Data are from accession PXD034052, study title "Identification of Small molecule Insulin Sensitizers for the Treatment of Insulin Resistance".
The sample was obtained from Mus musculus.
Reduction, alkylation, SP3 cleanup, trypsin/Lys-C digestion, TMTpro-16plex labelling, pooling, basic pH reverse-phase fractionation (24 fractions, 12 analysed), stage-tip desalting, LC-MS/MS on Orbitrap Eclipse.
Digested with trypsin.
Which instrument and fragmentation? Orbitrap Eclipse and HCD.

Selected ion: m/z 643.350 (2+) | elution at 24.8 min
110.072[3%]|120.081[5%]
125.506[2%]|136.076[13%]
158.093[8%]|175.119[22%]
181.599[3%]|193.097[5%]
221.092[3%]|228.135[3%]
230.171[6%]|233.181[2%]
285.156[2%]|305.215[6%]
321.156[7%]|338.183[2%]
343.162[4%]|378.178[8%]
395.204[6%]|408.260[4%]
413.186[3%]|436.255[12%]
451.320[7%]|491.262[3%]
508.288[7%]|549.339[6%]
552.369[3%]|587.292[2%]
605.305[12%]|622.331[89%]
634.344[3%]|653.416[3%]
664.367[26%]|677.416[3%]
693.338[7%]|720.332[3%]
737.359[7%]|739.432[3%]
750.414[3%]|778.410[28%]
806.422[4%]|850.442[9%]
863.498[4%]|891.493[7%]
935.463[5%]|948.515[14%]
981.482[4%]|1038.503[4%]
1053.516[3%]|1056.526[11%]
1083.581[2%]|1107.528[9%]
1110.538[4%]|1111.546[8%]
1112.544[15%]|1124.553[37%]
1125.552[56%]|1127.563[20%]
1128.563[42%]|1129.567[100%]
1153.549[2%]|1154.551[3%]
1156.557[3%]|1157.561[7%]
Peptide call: [+304.2071]-MLDNLGYR
Conf.: 0.99
Modified residues: a TMTpro tag on the N-terminus; Formula: C50[13C]7H93N13[15N]2O16S; Calculated mass: 1284.6821 Da; Cleavages seen: 7 of 7; Measured neutral mass: 1284.685 Da; Residues whose order the peaks leave open: none
Assigned peaks: 136.076: Y immonium, 158.093: y1-NH3, 175.119: y1, 193.097: int. GY-CO, 221.092: int. GY, 228.135: int. NL, 285.156: int. NLG, 305.215: tag ion, 321.156: y2-NH3, 338.183: y2, 343.162: int. LDN, 378.178: y3-NH3, 395.204: y3, 408.260: a1, 436.255: b1, 491.262: y4-NH3, 508.288: y4, 549.339: b2, 605.305: y5-NH3, 622.331: y5, 634.344: prec-H2O++, 664.367: b3, 720.332: y6-NH3, 737.359: y6, 750.414: a4, 778.410: b4, 850.442: y7, 863.498: a5, 891.493: b5, 948.515: b6